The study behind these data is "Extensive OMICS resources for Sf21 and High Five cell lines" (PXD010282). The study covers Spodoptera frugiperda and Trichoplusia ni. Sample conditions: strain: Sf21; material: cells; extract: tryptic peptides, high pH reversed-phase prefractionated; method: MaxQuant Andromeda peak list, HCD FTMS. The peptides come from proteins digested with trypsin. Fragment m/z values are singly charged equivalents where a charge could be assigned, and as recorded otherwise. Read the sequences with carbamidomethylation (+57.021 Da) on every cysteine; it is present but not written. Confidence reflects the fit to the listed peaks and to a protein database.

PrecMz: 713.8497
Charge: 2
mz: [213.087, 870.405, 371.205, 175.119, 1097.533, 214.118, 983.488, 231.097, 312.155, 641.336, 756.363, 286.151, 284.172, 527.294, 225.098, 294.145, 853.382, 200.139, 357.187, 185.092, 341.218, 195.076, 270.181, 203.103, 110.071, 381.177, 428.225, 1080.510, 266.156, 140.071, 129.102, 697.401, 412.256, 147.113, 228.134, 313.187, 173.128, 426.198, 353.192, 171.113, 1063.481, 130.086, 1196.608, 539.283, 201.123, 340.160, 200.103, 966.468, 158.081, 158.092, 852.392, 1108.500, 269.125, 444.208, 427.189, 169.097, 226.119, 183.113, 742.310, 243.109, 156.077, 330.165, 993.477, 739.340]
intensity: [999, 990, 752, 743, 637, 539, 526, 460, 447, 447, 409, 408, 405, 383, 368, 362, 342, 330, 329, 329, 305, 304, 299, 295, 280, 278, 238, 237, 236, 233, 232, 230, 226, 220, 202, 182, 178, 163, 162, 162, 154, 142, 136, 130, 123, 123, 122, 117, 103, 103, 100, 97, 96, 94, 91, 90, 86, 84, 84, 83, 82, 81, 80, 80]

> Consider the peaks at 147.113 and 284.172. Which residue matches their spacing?
That is a gap of 137.059, so it matches histidine (H) (residue mass 137.059).

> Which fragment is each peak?
110.071: Imm-H | 129.102: y1-H2O+ | 130.086: y1-NH3+ | 147.113: y1+ | 173.128: int(TV-CO) | 183.113: int(TV-H2O) | 200.139: int(NL-CO) | 201.123: int(TV) | 203.103: a2+ | 213.087: b2-H2O+ | 214.118: int(VN) | 225.098: int(SH) | 228.134: int(NL) | 231.097: b2+ | 284.172: y2+ | 312.155: b3-H2O+ | 330.165: b3+ | 353.192: y3-H2O+ | 371.205: y3+ | 426.198: b4-H2O+ | 444.208: b4+ | 527.294: y5+ | 539.283: b5-H2O+ | 641.336: y6+ | 739.340: y7-NH3+ | 756.363: y7+ | 852.392: y8-H2O+ | 853.382: y8-NH3+ | 870.405: y8+ | 966.468: y9-NH3+ | 983.488: y9+ | 1080.510: y10-NH3+ | 1097.533: y10+ | 1196.608: y11+

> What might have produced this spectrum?
* ETVNLNDNGVSHK (99%)

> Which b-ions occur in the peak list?
b2, b3 and b4.